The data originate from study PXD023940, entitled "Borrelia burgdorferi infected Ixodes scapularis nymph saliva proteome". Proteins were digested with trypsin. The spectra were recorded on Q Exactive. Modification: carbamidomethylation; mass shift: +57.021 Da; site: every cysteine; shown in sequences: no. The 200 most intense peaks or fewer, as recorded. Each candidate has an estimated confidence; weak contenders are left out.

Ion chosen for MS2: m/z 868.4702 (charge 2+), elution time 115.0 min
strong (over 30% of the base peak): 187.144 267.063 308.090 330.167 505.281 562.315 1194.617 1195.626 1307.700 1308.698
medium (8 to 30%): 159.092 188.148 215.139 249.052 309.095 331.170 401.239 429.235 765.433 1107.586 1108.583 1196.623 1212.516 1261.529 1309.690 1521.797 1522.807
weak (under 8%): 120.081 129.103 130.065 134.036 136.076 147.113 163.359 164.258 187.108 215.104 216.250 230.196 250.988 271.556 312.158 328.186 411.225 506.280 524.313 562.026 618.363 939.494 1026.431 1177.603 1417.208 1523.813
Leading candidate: TLDVLSNDLFINMLK
Probability correct: 99%
Mods: none
Elemental formula: C78H130N18O24S
Monoisotopic mass: 1734.9226 Da
Precursor error: +1.9 ppm
Share of listed intensity explained: 69%
Bonds covered: 9 of 14
Order not fixed by the main ion series: T1-L2, N7-L9, N12-L14
Peak annotations:
| m/z | ion |
|---|---|
| 330.167 | b3 |
| 1194.617 | y10 |
| 187.144 | a2 |
| 1307.700 | y11 |
| 1308.698 | y11+i |
| 1195.626 | y10+i |
| 505.281 | y4 |
| 215.139 | b2 |
| 1107.586 | y9 |
| 429.235 | b4 |
| 401.239 | a4 |
| 1521.797 | y13 |
| 1522.807 | y13+i |
| 1108.583 | y9+i |
| 1196.623 | y10+2i |
| 1309.690 | y11+2i |
| 765.433 | y6 |
| 188.148 | a2+i |
| 331.170 | b3+i |
| 618.363 | y5 |
| 328.186 | internal-LDV |
| 187.108 | internal-DV-CO |
| 120.081 | Imm-F |
| 215.104 | internal-DV |
| 1177.603 | y10-NH3 |
| 1523.813 | y13+2i |
| 147.113 | y1 |
| 411.225 | b4-H2O |
| 524.313 | b5-H2O |
| 129.103 | y1-H2O |
| 506.280 | y4+i |
| 312.158 | b3-H2O |